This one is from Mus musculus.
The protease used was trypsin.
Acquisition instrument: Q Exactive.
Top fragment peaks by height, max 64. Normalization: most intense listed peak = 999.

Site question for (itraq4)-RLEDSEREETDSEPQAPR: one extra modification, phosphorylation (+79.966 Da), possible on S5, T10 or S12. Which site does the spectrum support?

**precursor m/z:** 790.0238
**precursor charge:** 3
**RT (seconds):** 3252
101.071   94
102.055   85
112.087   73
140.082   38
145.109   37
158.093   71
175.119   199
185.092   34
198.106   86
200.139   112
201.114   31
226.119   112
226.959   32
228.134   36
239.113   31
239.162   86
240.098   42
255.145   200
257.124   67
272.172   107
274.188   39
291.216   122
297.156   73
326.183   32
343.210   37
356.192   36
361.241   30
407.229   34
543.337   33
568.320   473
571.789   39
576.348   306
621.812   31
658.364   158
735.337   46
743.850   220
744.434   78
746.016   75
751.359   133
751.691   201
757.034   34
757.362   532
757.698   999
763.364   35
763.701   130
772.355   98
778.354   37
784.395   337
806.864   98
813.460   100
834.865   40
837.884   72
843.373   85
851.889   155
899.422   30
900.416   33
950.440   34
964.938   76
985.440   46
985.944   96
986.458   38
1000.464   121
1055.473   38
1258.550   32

The evidence from y13++ at 772.355, y9 at 1000.464 and y11 at 1258.550 fits S5 and not T10. y13++ at 772.355, y7 at 784.395 and y9 at 1000.464 can be explained by S5 but not by S12. The site is S5, that is, (itraq4)-RLEDS(ph)EREETDSEPQAPR.

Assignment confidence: firm, 99%
Peak identities: imm(Q) 101.07, imm(E) 102.06, imm(R-NH3) 112.09, cleaved tag 145.11, y1-NH3 158.09, y1 175.12, internal PQ 226.12, y2-NH3 255.15, y2 272.17, internal PQA 297.16, y3-NH3 326.18, y3 343.21, b3 543.34, y5 568.32, b4 658.36, b11-H3PO4++ 743.85, prec-H3PO4+++ 757.36, prec-H3PO4+++ isotope 757.70, y13++ 772.36, y7 784.40, y14-H3PO4++ 806.86, b13-H3PO4++ 851.89, y8 899.42, b14-H3PO4++ 900.42, y17-H3PO4++ 985.44, y17-H3PO4++ isotope 985.94, y9 1000.46, y11 1258.55